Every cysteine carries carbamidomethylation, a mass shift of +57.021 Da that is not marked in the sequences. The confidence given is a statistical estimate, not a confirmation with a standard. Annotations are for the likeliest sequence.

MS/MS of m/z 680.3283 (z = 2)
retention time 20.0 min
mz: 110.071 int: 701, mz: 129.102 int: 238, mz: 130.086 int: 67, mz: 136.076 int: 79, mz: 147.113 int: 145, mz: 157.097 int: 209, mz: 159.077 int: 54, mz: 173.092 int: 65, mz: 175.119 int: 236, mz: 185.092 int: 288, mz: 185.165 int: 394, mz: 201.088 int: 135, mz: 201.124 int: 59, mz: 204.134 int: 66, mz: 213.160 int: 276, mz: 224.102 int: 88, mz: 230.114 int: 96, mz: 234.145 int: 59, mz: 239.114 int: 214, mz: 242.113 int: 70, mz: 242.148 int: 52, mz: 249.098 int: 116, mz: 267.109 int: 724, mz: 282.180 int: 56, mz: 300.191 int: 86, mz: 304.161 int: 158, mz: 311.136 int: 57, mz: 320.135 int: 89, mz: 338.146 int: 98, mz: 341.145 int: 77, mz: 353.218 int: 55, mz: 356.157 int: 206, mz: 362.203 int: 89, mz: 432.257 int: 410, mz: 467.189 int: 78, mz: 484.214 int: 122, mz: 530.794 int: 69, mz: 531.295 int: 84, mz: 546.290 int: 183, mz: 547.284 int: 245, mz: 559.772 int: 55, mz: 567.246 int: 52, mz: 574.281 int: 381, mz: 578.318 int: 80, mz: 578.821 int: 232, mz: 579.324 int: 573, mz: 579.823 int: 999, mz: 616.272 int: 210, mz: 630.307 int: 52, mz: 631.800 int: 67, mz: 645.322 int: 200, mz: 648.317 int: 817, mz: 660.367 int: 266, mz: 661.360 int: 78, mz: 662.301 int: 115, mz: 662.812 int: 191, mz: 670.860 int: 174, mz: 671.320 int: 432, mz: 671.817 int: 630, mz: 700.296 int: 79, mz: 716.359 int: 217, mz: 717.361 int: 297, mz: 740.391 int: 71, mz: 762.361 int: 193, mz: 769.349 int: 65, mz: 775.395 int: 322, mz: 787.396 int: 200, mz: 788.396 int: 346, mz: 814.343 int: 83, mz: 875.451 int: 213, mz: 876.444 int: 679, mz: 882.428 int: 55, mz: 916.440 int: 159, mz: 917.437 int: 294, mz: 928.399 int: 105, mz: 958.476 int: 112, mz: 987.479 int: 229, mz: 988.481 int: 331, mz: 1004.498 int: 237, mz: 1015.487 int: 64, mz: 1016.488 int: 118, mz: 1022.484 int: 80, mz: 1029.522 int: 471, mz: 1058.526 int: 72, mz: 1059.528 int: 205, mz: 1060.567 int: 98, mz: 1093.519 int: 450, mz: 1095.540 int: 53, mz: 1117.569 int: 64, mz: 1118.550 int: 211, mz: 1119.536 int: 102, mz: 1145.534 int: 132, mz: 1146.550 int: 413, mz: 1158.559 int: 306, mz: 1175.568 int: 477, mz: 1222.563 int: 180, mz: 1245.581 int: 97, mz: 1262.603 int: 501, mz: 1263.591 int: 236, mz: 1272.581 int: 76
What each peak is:
175.119	y1 +R
432.257	y4 +GSL
547.284	y5 +D
660.367	y6 +L
775.395	y7 +D
876.444	y8 +T
1004.498	y9 +Q
1118.550	y10 +N
559.772	y10^2
1175.568	y11 +G
1262.603	y12 +S
631.800	y12^2
185.092	b2 +PS
242.113	b3 +G
356.157	b4 +N
484.214	b5 +Q
700.296	b7 +TD
928.399	b9 +LD
987.479	y9-NH3
1245.581	y12-NH3
224.102	b3-H2O
338.146	b4-H2O
467.189	b5-NH3
567.246	b6-H2O
157.097	a2
671.320	parent-H2O^2
671.817	parent-NH3^2
Ranked matches: {"PSGNQTDLDGSLR": "99%"}
Modifications: none
Elemental formula: C54H90N18O23
Calculated monoisotopic mass: 1358.6426 Da
Error: -0.4 ppm
Bonds covered: 10 of 12
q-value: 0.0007
Organism: Mus musculus
Precursor neutral mass: 1358.642 Da
Order not fixed by the main ion series: G10-L12

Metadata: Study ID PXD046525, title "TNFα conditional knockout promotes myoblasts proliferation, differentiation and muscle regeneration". The sample derives from Mus musculus. Experimental condition: material: primary myoblasts; genotype: floxed control (Tnf flox); time: 2 days differentiation; extract: nuclear protein fraction. The protease used was trypsin. The instrument in this experiment was Orbitrap Exploris 480; ions were fragmented by HCD.